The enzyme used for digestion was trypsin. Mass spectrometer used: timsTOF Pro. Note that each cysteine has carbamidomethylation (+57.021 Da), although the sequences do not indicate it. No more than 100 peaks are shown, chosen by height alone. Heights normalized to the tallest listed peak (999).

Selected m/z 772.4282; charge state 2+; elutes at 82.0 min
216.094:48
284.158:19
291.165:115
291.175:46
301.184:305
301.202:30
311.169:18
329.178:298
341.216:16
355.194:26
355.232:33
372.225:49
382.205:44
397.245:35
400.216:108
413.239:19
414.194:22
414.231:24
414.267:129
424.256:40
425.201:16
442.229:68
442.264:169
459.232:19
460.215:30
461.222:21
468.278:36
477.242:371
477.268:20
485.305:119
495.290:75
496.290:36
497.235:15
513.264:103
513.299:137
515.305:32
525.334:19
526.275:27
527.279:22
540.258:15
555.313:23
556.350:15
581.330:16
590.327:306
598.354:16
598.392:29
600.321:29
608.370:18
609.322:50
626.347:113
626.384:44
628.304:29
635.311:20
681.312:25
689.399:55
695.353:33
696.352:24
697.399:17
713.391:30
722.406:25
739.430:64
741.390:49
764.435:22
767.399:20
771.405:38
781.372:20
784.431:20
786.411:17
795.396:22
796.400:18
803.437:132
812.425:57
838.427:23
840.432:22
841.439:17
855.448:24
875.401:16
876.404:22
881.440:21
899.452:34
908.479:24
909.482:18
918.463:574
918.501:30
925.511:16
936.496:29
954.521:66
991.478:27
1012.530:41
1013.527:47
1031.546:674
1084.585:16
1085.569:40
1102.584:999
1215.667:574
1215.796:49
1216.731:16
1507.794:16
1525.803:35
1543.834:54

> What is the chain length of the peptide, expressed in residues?
Number of residues: 15.

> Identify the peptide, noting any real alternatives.
#1 TGGIIAIDNVLWSGK, 0.99

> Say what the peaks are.
y10	1102.584
y9	1031.546
y11	1215.667
y8	918.463
y4	477.242
y5	590.327
a4	301.184
b4	329.178
b5	442.264
b6	513.299
y7	803.437
a5	414.267
a6	485.305
y3	291.165
b6-18	495.290
IDNV internal	442.229
b10	954.521
y6	689.399
precursor	1543.834
b3	216.094
y9-18	1013.527
b7	626.384
b5-18	424.256
b6-18+i	496.290
GIIA internal	355.232
y14-17^2	713.391
y4-17	460.215
a7	598.392
b9	855.448
b9-17	838.427
AIDN internal	414.194
y4-18	459.232
IAID internal	413.239
b4-18	311.169
b7-18	608.370
y7-17	786.411
GGII internal	341.216

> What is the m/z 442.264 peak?
m/z 442.264 = b5; the first 5 residues (TGGII), charge 1+.

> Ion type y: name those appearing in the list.
y3, y4, y5, y6, y7, y8, y9, y10 and y11.

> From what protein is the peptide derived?
Catechol-O-methyltransferase domain containing 1 (comtd1, A0A8C9ZD72, Sander lucioperca), residues 188 to 202.